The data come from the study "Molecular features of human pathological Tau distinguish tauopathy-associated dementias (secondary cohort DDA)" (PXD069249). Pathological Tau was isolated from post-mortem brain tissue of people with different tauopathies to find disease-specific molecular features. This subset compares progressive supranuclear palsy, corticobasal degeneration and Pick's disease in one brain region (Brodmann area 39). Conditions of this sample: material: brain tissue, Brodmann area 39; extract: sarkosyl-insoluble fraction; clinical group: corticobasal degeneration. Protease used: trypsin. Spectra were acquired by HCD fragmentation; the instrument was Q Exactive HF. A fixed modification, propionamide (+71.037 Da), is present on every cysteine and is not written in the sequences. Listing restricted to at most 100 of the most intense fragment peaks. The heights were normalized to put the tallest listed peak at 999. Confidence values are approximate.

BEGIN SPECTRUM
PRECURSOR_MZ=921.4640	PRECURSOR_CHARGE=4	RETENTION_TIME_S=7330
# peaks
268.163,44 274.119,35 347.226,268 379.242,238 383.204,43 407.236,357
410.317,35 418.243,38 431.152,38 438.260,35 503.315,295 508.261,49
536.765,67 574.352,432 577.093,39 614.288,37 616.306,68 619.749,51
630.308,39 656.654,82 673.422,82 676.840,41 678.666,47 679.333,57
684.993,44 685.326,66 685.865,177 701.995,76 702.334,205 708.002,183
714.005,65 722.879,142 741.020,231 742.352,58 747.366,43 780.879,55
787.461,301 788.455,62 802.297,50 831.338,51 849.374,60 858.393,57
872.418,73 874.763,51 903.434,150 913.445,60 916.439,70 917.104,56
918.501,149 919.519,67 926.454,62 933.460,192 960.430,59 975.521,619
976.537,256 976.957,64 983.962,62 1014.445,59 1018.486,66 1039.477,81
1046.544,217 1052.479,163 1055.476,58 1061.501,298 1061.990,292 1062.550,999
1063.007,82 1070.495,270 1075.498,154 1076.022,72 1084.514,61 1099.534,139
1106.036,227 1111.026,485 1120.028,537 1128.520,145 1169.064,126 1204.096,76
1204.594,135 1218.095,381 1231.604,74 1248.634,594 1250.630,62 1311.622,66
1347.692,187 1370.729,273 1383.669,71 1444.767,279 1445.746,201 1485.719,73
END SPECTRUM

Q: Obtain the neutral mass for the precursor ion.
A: Applying (m/z − 1.00728) × 4 yields 3681.827 Da.

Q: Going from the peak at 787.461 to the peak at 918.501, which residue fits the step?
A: Between the peaks lies a gap of 131.040, matching methionine (M), for which the residue mass is 131.040.

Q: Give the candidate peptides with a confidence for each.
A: LGVHPLSCHGWVLGEHGDSSVPVWSGMNVAGVSLK [99%]

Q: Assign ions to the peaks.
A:
274.119: internal WS
347.226: y3
379.242: a4
383.204: internal PVW
407.236: b4
503.315: y5
508.261: b9^2
536.765: b10^2
574.352: y6
616.306: y12-17^2
673.422: y7
679.333: b12^2
684.993: b19^3
685.326: b19^3 13C
714.005: b20^3
722.879: y14^2
787.461: y8
903.434: b25^3
918.501: y9
975.521: y10
1061.501: b20-18^2
1062.550: y11
1070.495: b20^2
1111.026: b21-18^2
1120.028: b21^2
1204.096: y24-18^2
1204.594: y24-17^2
1218.095: b23^2
1231.604: y12-17
1248.634: y12
1347.692: y13
1444.767: y14

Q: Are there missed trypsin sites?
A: Count: 0.

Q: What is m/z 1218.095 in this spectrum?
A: At m/z 1218.095 the ion is b23^2, which denotes the first 23 residues (LGVHPLSCHGWVLGEHGDSSVPV), charge 2+.

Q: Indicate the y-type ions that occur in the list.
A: y3, y5, y6, y7, y8, y9, y10, y11, y12, y13 and y14.